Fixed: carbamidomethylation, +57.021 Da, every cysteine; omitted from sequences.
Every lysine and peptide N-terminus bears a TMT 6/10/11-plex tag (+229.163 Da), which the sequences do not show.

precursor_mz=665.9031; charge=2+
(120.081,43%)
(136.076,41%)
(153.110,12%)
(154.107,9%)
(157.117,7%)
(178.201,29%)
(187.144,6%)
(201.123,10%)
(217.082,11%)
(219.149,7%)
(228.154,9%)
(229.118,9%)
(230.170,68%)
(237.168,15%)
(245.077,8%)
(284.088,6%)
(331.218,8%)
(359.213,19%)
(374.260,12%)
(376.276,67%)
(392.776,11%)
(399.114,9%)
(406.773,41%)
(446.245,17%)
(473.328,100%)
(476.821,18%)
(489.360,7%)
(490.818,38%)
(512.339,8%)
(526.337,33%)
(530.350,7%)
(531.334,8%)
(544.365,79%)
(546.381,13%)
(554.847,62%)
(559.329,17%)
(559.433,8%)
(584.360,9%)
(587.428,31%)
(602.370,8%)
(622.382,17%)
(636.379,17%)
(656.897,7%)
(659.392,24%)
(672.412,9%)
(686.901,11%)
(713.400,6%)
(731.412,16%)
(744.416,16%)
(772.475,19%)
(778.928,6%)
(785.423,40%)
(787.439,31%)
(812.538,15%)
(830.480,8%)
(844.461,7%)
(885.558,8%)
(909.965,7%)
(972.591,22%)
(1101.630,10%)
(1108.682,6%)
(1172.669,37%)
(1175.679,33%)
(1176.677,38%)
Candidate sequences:
* ESIAVPEK: 75%
* ESIAVEPK: 20%
The peaks leave doubt about the order of one residue pair.
Neutral mass: 1329.792 Da
Fragment annotation, assuming the first:
ion	m/z
whole tag	230.170
a1	331.218
b1	359.213
y1	376.276
b2	446.245
a3	531.334
b3	559.329
y3-H2O	584.360
y3	602.370
precursor-H2O++	656.897
y5	772.475
y6	885.558
y7	972.591

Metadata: Sample species: Mus musculus. Sample details: run type: fraction series; material: liver; genotype: Hlcs floxed; time: 24 h fasted; tmt mix: eGFP-injected control and iCre-injected Hlcs liver knockout; fraction: 14. The sample was digested using trypsin. For these measurements the instrument was Orbitrap Fusion Lumos and fragmentation was done by HCD.